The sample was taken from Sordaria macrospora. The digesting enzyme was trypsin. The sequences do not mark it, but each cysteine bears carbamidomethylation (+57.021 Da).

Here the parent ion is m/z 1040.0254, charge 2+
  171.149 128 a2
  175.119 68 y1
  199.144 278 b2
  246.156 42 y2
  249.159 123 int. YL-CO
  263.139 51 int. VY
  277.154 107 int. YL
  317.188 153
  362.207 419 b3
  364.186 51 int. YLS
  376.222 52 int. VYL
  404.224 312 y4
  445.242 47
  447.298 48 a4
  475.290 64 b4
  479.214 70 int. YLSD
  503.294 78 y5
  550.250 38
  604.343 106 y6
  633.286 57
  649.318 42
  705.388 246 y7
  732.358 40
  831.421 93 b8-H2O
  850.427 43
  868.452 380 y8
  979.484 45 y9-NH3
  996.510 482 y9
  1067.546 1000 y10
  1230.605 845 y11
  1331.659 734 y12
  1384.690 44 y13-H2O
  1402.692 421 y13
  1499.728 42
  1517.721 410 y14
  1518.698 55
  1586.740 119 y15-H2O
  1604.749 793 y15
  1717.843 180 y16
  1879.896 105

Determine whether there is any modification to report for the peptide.
No reportable modification.

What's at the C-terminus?
It is arginine (R).

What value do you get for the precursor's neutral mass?
In daltons, 2078.036, from (m/z − 1.00728) × 2.

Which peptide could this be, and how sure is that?
VVYLSDATYAQYTTVSAAR, probability 0.99

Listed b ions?
b2, b3 and b4.

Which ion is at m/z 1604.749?
The ion at m/z 1604.749 is y15, corresponding to the last 15 residues (SDATYAQYTTVSAAR), charge 1+.

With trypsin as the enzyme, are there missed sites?
Zero.

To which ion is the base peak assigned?
What appears at m/z 1067.546 is y10, namely the last 10 residues (AQYTTVSAAR), charge 1+.